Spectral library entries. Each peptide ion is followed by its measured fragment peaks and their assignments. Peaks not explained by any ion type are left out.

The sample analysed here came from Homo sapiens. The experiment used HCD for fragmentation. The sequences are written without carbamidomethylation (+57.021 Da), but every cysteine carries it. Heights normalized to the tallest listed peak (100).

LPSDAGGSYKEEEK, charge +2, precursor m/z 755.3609
- 698.821 ... 100 <y13++>
- 129.104 ... 28 <y1-H2O>
- 1026.488 ... 24 <y9>
- 1299.569 ... 18 <y12>
- 1097.517 ... 16 <y10>
- 183.151 ... 16 <a2>
- 650.294 ... 16 <y12++>
- 746.357 ... 15 <precursor-H2O++>
- 147.114 ... 12 <y1>
- 1396.647 ... 11 <y13>
- 413.206 ... 7 <b4>
- 300.122 ... 7 <internal PSD>
- 211.146 ... 6 <b2>
- 1212.552 ... 6 <y11>
- 606.781 ... 5 <y11++>
- 534.242 ... 5 <y4>
- 258.148 ... 5 <y2-H2O>
- 136.076 ... 5 <imm. Y>
- 185.093 ... 5 <internal PS>
- 689.808 ... 5 <y13-H2O++>
- 1234.566 ... 5 <b12>
- 276.158 ... 4 <y2>
- 371.160 ... 4 <internal PSDA>
- 969.461 ... 4 <y8>
Confidence: near certain, 99%

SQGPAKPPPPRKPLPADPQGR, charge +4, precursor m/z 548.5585
- 457.252 ... 100 <y4>
- 811.960 ... 58 <y15++>
- 216.098 ... 32 <b2>
- 370.688 ... 23 <y7++>
- 229.129 ... 22 <y4++>
- 740.373 ... 18 <y7>
- 726.428 ... 17 <b14++>
- 541.977 ... 17 <y15+++ iso1>
- 659.377 ... 16 <y19+++>
- 572.279 ... 15 <y5>
- 763.434 ... 15 <y14++>
- 643.319 ... 14 <y6>
- 226.118 ... 14 <internal PQ>
- 541.642 ... 13 <y15+++>
- 354.214 ... 12 <internal GPAK>
- 155.081 ... 11 <internal GP>
- 714.904 ... 11 <y13++>
- 578.996 ... 11 <b17+++>
- 297.193 ... 9 <internal PAK>
- 175.119 ... 9 <y1>
- 666.376 ... 9 <y12++>
- 127.086 ... 8 <internal GP-CO>
- 360.198 ... 6 <y3>
- 199.072 ... 6 <b2-NH3>
Confidence: near certain, 99%

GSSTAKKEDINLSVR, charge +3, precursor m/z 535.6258
- 588.346 ... 100 <y5>
- 361.219 ... 71 <y3>
- 474.304 ... 71 <y4>
- 730.908 ... 56 <y13++>
- 159.113 ... 51 <internal SV-CO>
- 175.119 ... 38 <y1>
- 687.394 ... 31 <y12++>
- 945.500 ... 28 <y8>
- 145.061 ... 27 <b2>
- 701.430 ... 27 <y6>
- 636.869 ... 26 <y11++>
- 487.607 ... 26 <y13+++>
- 601.350 ... 25 <y10++>
- 117.066 ... 24 <a2>
- 1073.598 ... 22 <y9>
- 452.722 ... 20 <b9++>
- 529.623 ... 19 <precursor-H2O+++>
- 816.456 ... 19 <y7>
- 214.082 ... 18 <b3-H2O>
- 516.616 ... 15 <y14+++>
- 537.303 ... 14 <y9++>
- 200.139 ... 14 <internal AK>
- 904.439 ... 13 <b9>
- 187.108 ... 13 <internal SV>
- 722.398 ... 9 <y13-NH3++>
- 315.131 ... 9 <b4-H2O>
- 201.124 ... 8 <internal LS>
Confidence: near certain, 99%

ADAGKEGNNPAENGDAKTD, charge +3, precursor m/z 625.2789
- 857.374 ... 100 <b9>
- 849.360 ... 63 <y8>
- 720.320 ... 52 <y7>
- 187.071 ... 46 <b2>
- 840.346 ... 39 <b9-NH3>
- 606.270 ... 33 <y6>
- 509.228 ... 31 <y10++>
- 831.349 ... 28 <y8-H2O>
- 429.191 ... 23 <b9++>
- 200.140 ... 23 <internal AK>
- 434.226 ... 23 <y4>
- 159.077 ... 23 <a2>
- 363.188 ... 22 <y3>
- 1017.446 ... 20 <y10>
- 844.373 ... 19 <y17++>
- 169.097 ... 18 <internal PA>
- 920.401 ... 17 <y9>
- 743.334 ... 16 <b8>
- 235.093 ... 16 <y2>
- 500.225 ... 15 <y10-H2O++>
- 258.109 ... 15 <b3>
- 298.141 ... 9 <internal PAE>
- 141.103 ... 9 <internal PA-CO>
- 654.293 ... 8 <b14-H2O++>
Confidence: near certain, 99%